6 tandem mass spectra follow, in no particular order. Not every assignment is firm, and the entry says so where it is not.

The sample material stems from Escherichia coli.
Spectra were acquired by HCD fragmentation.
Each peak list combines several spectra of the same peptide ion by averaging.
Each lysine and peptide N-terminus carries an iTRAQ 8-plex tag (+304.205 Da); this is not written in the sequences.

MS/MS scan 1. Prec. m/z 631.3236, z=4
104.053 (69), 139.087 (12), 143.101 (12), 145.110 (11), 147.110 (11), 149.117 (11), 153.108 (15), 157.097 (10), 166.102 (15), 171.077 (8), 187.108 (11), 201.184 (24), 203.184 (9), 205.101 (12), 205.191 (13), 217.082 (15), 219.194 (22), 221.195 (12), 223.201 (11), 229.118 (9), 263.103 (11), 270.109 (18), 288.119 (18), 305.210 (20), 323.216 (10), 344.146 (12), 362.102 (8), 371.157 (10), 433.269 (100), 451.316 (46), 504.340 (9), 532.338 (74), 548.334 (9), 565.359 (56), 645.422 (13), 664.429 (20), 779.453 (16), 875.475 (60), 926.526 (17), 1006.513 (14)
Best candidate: QVIDDMATDATMFDVNK
Certainty: confident, 99%
Competing matches: none close
Modified residues: only the fixed ones
Monoisotopic mass: 2521.2654 Da
Bond coverage: 10 of 16
Source protein: Uncharacterized lipoprotein YdcL (ydcL, P64451)
Fragment matches:
| m/z | ion |
|---|---|
| 104.053 | Imm-M |
| 217.082 | internal TD |
| 229.118 | internal ID |
| 263.103 | internal FD |
| 270.109 | internal ATD-18 |
| 288.119 | internal ATD |
| 305.210 | tag ion |
| 344.146 | internal IDD |
| 362.102 | internal DDM |
| 433.269 | b1 |
| 451.316 | y1 |
| 504.340 | a2 |
| 532.338 | b2 |
| 548.334 | y2-17 |
| 565.359 | y2 |
| 645.422 | b3 |
| 664.429 | y3 |
| 779.453 | y4 |
| 875.475 | b5 |
| 926.526 | y5 |
| 1006.513 | b6 |

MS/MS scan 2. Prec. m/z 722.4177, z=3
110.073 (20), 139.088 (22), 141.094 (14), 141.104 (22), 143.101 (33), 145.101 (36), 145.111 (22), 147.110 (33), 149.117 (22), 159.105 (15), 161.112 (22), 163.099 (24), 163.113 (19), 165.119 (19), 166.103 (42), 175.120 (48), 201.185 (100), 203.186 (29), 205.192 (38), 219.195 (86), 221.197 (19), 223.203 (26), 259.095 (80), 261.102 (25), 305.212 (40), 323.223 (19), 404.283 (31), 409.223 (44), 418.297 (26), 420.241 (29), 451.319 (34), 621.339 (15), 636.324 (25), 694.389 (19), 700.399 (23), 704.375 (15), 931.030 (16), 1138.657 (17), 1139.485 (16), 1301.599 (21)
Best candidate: LVDRPTVQAN(+0.98)EVSK
Certainty: possible, 60%
Competing matches: something else [possible, 40%]
Fragment matches:
| m/z | ion |
|---|---|
| 305.212 | tag ion |
| 418.297 | b1 |
| 451.319 | y1 |
| 700.399 | b10^2 |

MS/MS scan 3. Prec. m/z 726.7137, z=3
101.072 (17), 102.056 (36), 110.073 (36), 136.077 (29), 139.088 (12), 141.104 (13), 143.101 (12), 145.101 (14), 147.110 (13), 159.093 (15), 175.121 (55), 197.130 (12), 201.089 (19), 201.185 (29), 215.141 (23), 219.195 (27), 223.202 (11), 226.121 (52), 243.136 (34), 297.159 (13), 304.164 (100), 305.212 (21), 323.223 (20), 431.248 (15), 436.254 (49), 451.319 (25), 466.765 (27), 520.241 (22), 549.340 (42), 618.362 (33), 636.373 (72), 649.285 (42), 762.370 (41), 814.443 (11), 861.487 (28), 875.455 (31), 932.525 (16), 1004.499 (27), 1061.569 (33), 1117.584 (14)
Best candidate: MLSPQAELELLETDER
Certainty: confident, 99%
Competing matches: none close
Modified residues: only the fixed ones
Monoisotopic mass: 2177.1193 Da
Bond coverage: 13 of 15
Source protein: Der GTPase-activating protein YihI (yihI, P0A8H6)
Fragment matches:
| m/z | ion |
|---|---|
| 101.072 | Imm-Q |
| 102.056 | Imm-E |
| 175.121 | y1 |
| 201.089 | internal AE |
| 215.141 | internal EL-28 |
| 226.121 | internal PQ |
| 243.136 | internal EL |
| 297.159 | internal PQA |
| 304.164 | y2 |
| 305.212 | tag ion |
| 436.254 | b1 |
| 520.241 | y4 |
| 549.340 | b2 |
| 618.362 | b3-18 |
| 636.373 | b3 |
| 649.285 | y5 |
| 762.370 | y6 |
| 861.487 | b5 |
| 875.455 | y7 |
| 932.525 | b6 |
| 1004.499 | y8 |
| 1061.569 | b7 |
| 1117.584 | y9 |

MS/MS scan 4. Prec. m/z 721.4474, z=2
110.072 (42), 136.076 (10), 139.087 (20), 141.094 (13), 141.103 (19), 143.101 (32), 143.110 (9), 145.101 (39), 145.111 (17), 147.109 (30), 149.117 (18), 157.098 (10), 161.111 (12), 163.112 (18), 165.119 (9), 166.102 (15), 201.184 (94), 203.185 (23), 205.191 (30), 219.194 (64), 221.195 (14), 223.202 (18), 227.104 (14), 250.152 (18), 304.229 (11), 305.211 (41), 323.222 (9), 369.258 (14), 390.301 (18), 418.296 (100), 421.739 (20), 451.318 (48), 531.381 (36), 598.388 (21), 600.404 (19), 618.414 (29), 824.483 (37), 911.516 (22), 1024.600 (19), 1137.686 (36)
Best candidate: LLSPEFK
Certainty: confident, 99%
Competing matches: none close
Modified residues: only the fixed ones
Monoisotopic mass: 1440.8802 Da
Bond coverage: 5 of 6
Source protein: D-serine dehydratase (dsdA, P00926)
Fragment matches:
| m/z | ion |
|---|---|
| 305.211 | tag ion |
| 390.301 | a1 |
| 418.296 | b1 |
| 451.318 | y1 |
| 531.381 | b2 |
| 598.388 | y2 |
| 600.404 | b3-18 |
| 618.414 | b3 |
| 824.483 | y4 |
| 911.516 | y5 |
| 1024.600 | y6 |

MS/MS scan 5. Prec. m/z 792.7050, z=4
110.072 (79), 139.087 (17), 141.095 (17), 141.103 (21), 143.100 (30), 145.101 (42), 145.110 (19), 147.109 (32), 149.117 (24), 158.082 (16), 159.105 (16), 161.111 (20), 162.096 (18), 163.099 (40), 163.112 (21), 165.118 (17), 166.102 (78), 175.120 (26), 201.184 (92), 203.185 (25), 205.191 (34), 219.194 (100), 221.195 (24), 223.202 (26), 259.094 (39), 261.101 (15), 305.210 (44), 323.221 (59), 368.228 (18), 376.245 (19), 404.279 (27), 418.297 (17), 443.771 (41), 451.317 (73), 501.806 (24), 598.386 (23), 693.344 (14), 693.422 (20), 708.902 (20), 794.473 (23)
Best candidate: VLRDDDNKPLVYEPGLHFK
Certainty: probable, 90%
Competing matches: none close
Modified residues: only the fixed ones
Monoisotopic mass: 3166.7907 Da
Bond coverage: 5 of 18
Source protein: Modulator of FtsH protease HflC (hflC, P0ABC3)
Fragment matches:
| m/z | ion |
|---|---|
| 110.072 | Imm-H |
| 305.210 | tag ion |
| 368.228 | y3^2 |
| 404.279 | b1 |
| 451.317 | y1 |
| 501.806 | y6^2 |
| 598.386 | y2 |

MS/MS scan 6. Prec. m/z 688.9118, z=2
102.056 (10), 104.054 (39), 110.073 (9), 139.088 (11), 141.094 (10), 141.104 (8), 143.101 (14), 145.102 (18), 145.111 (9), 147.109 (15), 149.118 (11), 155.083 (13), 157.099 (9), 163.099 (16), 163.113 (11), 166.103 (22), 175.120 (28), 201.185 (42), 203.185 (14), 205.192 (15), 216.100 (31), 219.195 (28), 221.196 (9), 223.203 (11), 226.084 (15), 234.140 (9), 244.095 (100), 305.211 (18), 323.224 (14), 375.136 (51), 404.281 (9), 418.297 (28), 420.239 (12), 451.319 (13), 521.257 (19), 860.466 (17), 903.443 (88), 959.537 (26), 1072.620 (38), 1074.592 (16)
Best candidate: LVNTVATQAR
Certainty: probable, 90%
Competing matches: none close
Modified residues: only the fixed ones
Monoisotopic mass: 1375.8090 Da
Bond coverage: 3 of 9
Source protein: Protease HtpX (htpX, P23894)
Fragment matches:
| m/z | ion |
|---|---|
| 175.120 | y1 |
| 305.211 | tag ion |
| 418.297 | b1 |
| 860.466 | y8 |
| 959.537 | y9 |